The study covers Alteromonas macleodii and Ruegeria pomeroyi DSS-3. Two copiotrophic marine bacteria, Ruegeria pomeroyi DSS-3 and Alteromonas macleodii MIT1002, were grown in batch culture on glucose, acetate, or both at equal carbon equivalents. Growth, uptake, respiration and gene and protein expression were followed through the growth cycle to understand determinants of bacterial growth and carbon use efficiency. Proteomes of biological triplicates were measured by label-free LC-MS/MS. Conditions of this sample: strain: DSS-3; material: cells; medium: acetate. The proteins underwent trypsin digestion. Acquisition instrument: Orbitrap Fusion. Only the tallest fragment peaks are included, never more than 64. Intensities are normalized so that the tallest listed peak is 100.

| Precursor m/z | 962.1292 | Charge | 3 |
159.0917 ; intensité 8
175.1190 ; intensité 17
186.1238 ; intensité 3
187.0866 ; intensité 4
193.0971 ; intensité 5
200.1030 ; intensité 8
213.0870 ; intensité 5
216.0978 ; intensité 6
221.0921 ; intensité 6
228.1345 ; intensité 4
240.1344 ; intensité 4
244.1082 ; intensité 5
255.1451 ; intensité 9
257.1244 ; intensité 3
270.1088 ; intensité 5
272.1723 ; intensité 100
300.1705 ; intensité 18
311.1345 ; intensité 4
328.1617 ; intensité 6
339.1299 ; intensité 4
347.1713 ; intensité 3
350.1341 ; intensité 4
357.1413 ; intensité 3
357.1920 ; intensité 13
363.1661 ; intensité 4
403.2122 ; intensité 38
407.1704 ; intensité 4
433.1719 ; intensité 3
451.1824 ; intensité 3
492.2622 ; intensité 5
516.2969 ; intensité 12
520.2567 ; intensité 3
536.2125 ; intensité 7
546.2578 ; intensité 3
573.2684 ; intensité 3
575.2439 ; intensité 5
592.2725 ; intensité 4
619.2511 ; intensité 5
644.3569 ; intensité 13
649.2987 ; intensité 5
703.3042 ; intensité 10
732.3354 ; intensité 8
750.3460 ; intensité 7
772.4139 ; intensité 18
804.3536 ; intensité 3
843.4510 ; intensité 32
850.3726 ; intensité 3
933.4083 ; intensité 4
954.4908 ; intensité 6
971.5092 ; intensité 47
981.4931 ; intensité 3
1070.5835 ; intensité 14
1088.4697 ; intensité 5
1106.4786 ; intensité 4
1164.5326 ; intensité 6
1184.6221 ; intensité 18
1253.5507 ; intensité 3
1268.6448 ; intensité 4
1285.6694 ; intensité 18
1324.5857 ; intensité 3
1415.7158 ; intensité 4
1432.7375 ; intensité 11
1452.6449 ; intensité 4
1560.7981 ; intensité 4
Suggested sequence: IWGYETPDGSFAQFTNVQAQQLMPR 0.99
Molecular formula: C130H190N34O39S; Calculated mass: 2883.3650 Da; Explained intensity: 89%; Cleavages seen: 20 of 24
Peak assignments: 159.0917 = immonium W; 175.1190 = y(1); 193.0971 = internal GY-CO; 200.1030 = internal AQ; 213.0870 = internal PD; 216.0978 = internal TN; 221.0921 = internal GY; 228.1345 = internal VQ; 244.1082 = internal WG; 255.1451 = y(2)-NH3; 257.1244 = internal QQ; 270.1088 = internal PDG; 272.1723 = y(2); 300.1705 = b(2); 328.1617 = internal QAQ; 347.1713 = internal FAQ; 350.1341 = internal GYE; 357.1413 = internal PDGS; 357.1920 = b(3); 363.1661 = internal FTN; 403.2122 = y(3); 407.1704 = internal WGY; 451.1824 = internal GYET; 492.2622 = a(4); 516.2969 = y(4); 520.2567 = b(4); 536.2125 = internal WGYE; 575.2439 = internal PDGSFA; 644.3569 = y(5); 649.2987 = b(5); 732.3354 = b(6)-H2O; 750.3460 = b(6); 772.4139 = y(6); 843.4510 = y(7); 954.4908 = y(8)-NH3; 971.5092 = y(8); 1070.5835 = y(9); 1088.4697 = b(10)-H2O; 1106.4786 = b(10); 1184.6221 = y(10); 1253.5507 = b(11); 1268.6448 = y(11)-NH3; 1285.6694 = y(11); 1324.5857 = b(12); 1415.7158 = y(12)-NH3; 1432.7375 = y(12); 1452.6449 = b(13); 1560.7981 = y(13)